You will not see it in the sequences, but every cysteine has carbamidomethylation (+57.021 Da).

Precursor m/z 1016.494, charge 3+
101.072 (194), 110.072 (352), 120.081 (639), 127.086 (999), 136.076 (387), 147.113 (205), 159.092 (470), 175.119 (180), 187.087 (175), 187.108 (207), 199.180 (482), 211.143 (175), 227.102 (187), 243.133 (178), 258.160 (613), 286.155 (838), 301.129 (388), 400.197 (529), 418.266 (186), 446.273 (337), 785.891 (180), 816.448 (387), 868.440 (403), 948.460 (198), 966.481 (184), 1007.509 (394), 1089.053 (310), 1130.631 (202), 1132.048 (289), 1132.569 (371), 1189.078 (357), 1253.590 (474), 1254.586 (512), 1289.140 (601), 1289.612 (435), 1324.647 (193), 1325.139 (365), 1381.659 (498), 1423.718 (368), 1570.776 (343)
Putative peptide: VWNAAENSYVETLFGHQDAVAALDALSR, probability 0.90
Modifications: none
Explained intensity: 62%
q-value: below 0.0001
Protein: U3 small nucleolar RNA-interacting protein 2 (Rrp9, Q91WM3)
Residues: 267-294
Species: Mus musculus
Neutral mass: 3046.460 Da
Residues whose order the peaks leave open: V1-W2, S8-L13, G15-V20, A21-D24, A25-S27
Annotation: 175.119 is y1, 446.273 is y4, 816.448 is y8, 1423.718 is y14, 1570.776 is y15, 785.891 is y15^2, 1132.048 is y21^2, 1189.078 is y22^2, 1253.590 is y23^2, 1289.140 is y24^2, 1324.647 is y25^2, 1381.659 is y26^2, 286.155 is b2, 400.197 is b3, 948.460 is y18-H2O^2, 258.160 is a2, 301.129 is int. WN, 101.072 is Imm-Q, 110.072 is Imm-H, 120.081 is Imm-F, 136.076 is Imm-Y, 159.092 is Imm-W, 1325.139 is y25^2 iso1

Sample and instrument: The material is from Mus musculus. Experimental condition: strain: E14 embryonic stem cells; material: nuclear extract; genotype: endogenous N-terminal FLAG-HA-tagged Kat6b; treatment: FLAG affinity purification, bait KAT6B; extract: anti-FLAG pull-down eluate, in-gel trypsin digest. Proteolytic enzyme: trypsin. MS/MS on Orbitrap Fusion Lumos, fragmentation by HCD.